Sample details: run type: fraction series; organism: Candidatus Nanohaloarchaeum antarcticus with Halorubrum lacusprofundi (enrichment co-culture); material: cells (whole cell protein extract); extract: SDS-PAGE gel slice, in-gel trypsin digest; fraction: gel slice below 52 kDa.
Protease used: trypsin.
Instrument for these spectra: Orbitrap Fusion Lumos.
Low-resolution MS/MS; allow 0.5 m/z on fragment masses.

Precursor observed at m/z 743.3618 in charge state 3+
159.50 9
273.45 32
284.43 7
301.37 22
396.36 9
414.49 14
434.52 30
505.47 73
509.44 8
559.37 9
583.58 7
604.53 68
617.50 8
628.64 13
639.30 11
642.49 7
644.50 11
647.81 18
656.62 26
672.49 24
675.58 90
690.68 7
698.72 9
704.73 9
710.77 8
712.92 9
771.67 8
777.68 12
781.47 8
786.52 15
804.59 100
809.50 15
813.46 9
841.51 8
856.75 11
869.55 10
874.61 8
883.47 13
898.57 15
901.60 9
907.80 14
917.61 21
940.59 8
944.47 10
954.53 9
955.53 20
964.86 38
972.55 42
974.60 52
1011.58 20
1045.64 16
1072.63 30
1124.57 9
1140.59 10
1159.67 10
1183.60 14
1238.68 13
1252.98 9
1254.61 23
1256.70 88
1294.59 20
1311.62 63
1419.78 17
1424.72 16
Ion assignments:
- a2, 273.45
- b2-17, 284.43
- b2, 301.37
- b3-18, 396.36
- b3, 414.49
- y4, 434.52
- y5, 505.47
- b9-18^2, 583.58
- y6, 604.53
- b11^2, 656.62
- b5, 672.49
- y7, 675.58
- y14^2, 710.77
- b12^2, 712.92
- b13^2, 777.68
- a6, 781.47
- y8-18, 786.52
- y8, 804.59
- b6, 809.50
- y9, 917.61
- b7-18, 954.53
- b7-17 or y18-18^2, 955.53
- y18^2, 964.86
- b7, 972.55
- y10, 974.60
- y11, 1045.64
- y12, 1159.67
- b9, 1183.60
- b10, 1254.61
- y13, 1256.70
- b11, 1311.62
- y14, 1419.78
- b12, 1424.72
First choice: NWLEEHYPNAGLEAVASTAR
Est. probability: 0.99
Molecular formula: C98H146N28O32; Theoretical neutral mass: 2227.0658 Da; Error: -1.0 ppm; Matched intensity: 74%; Neutral mass: 2227.064 Da